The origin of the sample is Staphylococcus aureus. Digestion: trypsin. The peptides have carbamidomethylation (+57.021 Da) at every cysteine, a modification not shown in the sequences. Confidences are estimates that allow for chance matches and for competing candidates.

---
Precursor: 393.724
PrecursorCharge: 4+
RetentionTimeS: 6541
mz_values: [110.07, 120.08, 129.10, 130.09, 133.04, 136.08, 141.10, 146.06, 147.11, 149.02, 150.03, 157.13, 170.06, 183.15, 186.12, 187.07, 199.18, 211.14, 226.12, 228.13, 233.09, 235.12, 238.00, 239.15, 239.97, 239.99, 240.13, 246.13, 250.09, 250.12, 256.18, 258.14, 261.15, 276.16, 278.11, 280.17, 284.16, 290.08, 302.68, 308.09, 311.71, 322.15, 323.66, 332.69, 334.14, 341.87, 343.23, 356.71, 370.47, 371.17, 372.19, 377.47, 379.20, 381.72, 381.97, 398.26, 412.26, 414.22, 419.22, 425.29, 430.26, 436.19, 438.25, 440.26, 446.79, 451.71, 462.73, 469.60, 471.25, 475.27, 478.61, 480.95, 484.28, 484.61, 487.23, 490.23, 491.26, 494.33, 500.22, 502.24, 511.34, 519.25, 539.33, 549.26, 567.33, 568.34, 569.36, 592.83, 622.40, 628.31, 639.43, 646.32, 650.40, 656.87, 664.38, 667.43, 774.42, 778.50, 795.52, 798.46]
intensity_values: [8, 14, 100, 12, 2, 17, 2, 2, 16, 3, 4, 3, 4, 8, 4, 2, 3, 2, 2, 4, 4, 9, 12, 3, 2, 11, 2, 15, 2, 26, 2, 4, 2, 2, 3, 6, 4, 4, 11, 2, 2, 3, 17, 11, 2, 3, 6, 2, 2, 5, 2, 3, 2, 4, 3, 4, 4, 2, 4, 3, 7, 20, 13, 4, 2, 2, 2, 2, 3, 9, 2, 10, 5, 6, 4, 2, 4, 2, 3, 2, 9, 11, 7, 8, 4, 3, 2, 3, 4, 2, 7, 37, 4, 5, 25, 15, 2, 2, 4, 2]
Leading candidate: MKVRPSVKPICEK
Estimated confidence: firm, 99%
Formula: C68H122N20O18S2
Calculated monoisotopic mass: 1570.8687 Da
Intensity explained: 40%
Bonds covered: 8 of 12
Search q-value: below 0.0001
Residues the ladder does not order: V3-V7
Matched peaks: 129.10 y(1)-H2O, 130.09 y(1)-NH3, 133.04 imm(C(cam)), 147.11 y(1), 258.14 y(2)-H2O, 276.16 y(2), 323.66 y(5)++, 341.87 b(9)+++, 371.17 internal PIC, 379.20 y(6)-NH3++, 412.26 internal PSVK, 436.19 y(3), 438.25 y(11)+++, 440.26 internal VRPS, 480.95 y(12)+++, 500.22 internal PICE, 549.26 y(4), 628.31 y(5)-H2O, 646.32 y(5), 656.87 y(11)++, 774.42 y(6), 798.46 b(7)
Probable co-eluting peptide: GKEGFINYPHSPVK (4+), giving 186.12 b(2), 343.23 y(3), 372.19 b(4), 430.26 y(4), 519.25 b(5), 664.38 y(6)